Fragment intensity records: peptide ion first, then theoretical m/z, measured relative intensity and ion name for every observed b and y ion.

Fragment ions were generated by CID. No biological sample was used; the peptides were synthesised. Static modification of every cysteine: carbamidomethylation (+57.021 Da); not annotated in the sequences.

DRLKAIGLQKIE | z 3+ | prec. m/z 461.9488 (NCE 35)
148.060 | 18 (y1); 195.123 | 2 (y3²⁺); 257.161 | 4 (b4²⁺); 259.153 | 2 (y4²⁺); 261.145 | 13 (y2); 272.135 | 5 (b2); 292.679 | 9 (b5²⁺); 315.695 | 6 (y5²⁺);
344.205 | 1 (y6²⁺); 349.221 | 31 (b6²⁺); 377.732 | 4 (b7²⁺); 385.219 | 5 (b3); 389.239 | 12 (y3); 400.747 | 8 (y7²⁺); 434.274 | 14 (b8²⁺); 436.266 | 2 (y8²⁺);
498.303 | 11 (b9²⁺); 500.314 | 11 (y9²⁺); 513.314 | 40 (b4); 517.298 | 21 (y4); 556.856 | 4 (y10²⁺); 562.351 | 53 (b10²⁺); 584.352 | 20 (b5); 618.893 | 100 (b11²⁺);
630.382 | 12 (y5); 687.404 | 59 (y6); 697.436 | 8 (b6); 754.457 | 6 (b7); 800.488 | 3 (y7); 867.541 | 3 (b8); 871.525 | 1 (y8); 995.600 | 3 (b9)

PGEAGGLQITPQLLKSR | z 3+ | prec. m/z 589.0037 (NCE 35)
175.119 | 1 (y1); 262.151 | 5 (y2); 284.124 | 14 (b3); 355.161 | 19 (b4); 372.740 | 1 (y6²⁺); 390.246 | 10 (y3); 412.183 | 9 (b5); 421.266 | 55 (y7²⁺);
469.204 | 6 (b6); 471.790 | 21 (y8²⁺); 503.330 | 16 (y4); 528.332 | 12 (y9²⁺); 582.288 | 10 (b7); 592.362 | 2 (y10²⁺); 616.414 | 16 (y5); 648.904 | 9 (y11²⁺);
677.414 | 24 (y12²⁺); 705.925 | 85 (y13²⁺); 710.347 | 32 (b8); 741.444 | 68 (y14²⁺); 744.473 | 7 (y6); 752.430 | 3 (b15²⁺); 795.946 | 3 (b16²⁺); 805.965 | 54 (y15²⁺);
823.431 | 21 (b9); 834.476 | 100 (y16²⁺); 841.525 | 88 (y7); 924.479 | 17 (b10); 942.573 | 20 (y8); 1055.657 | 8 (y9); 1149.590 | 4 (b12); 1183.716 | 2 (y10);
1262.674 | 1 (b13)

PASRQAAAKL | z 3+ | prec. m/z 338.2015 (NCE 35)
132.102 | 12 (y1); 169.097 | 10 (b2); 206.619 | 3 (b4²⁺); 237.158 | 5 (y5²⁺); 260.197 | 12 (y2); 270.648 | 5 (b5²⁺); 306.167 | 6 (b6²⁺); 331.234 | 3 (y3);
341.685 | 2 (b7²⁺); 377.204 | 12 (b8²⁺); 402.271 | 9 (y4); 412.230 | 2 (b4); 422.754 | 58 (y8²⁺); 441.251 | 41 (b9²⁺); 458.272 | 100 (y9²⁺); 473.308 | 2 (y5);
611.326 | 2 (b6); 682.363 | 4 (b7); 753.400 | 5 (b8)

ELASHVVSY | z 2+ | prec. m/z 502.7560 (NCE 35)
182.081 | 31 (y1); 243.134 | 3 (b2); 269.113 | 100 (y2); 269.635 | 8 (b5²⁺); 346.174 | 2 (y6²⁺); 368.182 | 4 (y3); 381.693 | 3 (y7²⁺); 412.219 | 3 (b8²⁺);
467.250 | 2 (y4); 637.330 | 3 (b6); 691.341 | 4 (y6); 736.399 | 40 (b7); 762.378 | 10 (y7); 823.431 | 14 (b8)

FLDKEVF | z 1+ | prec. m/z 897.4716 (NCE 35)
376.187 | 5 (b3); 504.282 | 14 (b4); 522.292 | 3 (y4); 633.324 | 34 (b5); 637.319 | 4 (y5); 732.393 | 100 (b6); 750.403 | 2 (y6)

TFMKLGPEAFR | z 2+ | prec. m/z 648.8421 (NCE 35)
249.123 | 11 (b2); 322.187 | 2 (y2); 380.164 | 7 (b3); 393.224 | 7 (y3); 452.733 | 1 (b8²⁺); 459.264 | 13 (y8²⁺); 508.259 | 13 (b4); 522.267 | 2 (y4);
524.784 | 25 (y9²⁺); 561.786 | 2 (b10²⁺); 598.318 | 7 (y10²⁺); 619.320 | 24 (y5); 621.343 | 42 (b5); 676.341 | 100 (y6); 678.364 | 13 (b6); 775.417 | 3 (b7);
789.425 | 75 (y7); 904.460 | 4 (b8); 917.520 | 17 (y8); 975.497 | 2 (b9); 1048.561 | 13 (y9); 1122.565 | 5 (b10)